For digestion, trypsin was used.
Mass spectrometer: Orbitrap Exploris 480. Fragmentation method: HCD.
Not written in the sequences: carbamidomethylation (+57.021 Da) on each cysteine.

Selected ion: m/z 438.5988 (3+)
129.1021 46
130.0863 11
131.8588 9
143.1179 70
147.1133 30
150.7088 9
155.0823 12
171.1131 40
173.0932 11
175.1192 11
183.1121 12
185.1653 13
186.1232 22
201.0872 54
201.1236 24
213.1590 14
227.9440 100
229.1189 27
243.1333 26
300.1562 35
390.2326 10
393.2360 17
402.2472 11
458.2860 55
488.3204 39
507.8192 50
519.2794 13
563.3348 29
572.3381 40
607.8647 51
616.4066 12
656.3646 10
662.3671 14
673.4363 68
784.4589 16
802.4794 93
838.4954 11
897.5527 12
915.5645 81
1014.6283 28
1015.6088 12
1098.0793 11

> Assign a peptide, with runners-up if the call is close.
VAEVLEGKGVGKK [firm]

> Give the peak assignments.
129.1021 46 y1-18
130.0863 11 y1-17
131.8588 9 unknown
143.1179 70 a2
147.1133 30 y1
150.7088 9 unknown
155.0823 12 unknown
171.1131 40 b2
173.0932 11 int. AE-28
175.1192 11 unknown
183.1121 12 unknown
185.1653 13 int. VL-28
186.1232 22 int. GK
201.0872 54 int. AE
201.1236 24 int. EV-28
213.1590 14 int. VL
227.9440 100 unknown
229.1189 27 int. EV
243.1333 26 int. LE
300.1562 35 b3
390.2326 10 unknown
393.2360 17 unknown
402.2472 11 unknown
458.2860 55 y9^2+
488.3204 39 y5
507.8192 50 y10^2+
519.2794 13 unknown
563.3348 29 y11-18^2+
572.3381 40 y11^2+
607.8647 51 y12^2+
616.4066 12 unknown
656.3646 10 unknown
662.3671 14 unknown
673.4363 68 y7
784.4589 16 unknown
802.4794 93 y8
838.4954 11 unknown
897.5527 12 y9-18
915.5645 81 y9
1014.6283 28 y10
1015.6088 12 unknown
1098.0793 11 unknown

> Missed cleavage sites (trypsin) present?
2 (after K8 and K12).

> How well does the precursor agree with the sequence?
The calculated value is m/z 438.5978, and the resulting error is +2.4 ppm.

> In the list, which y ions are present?
y1, y5, y7, y8, y9, y10, y11 and y12.

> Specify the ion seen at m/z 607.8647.
At m/z 607.8647: y12^2+, corresponding to the last 12 residues (AEVLEGKGVGKK), charge 2+.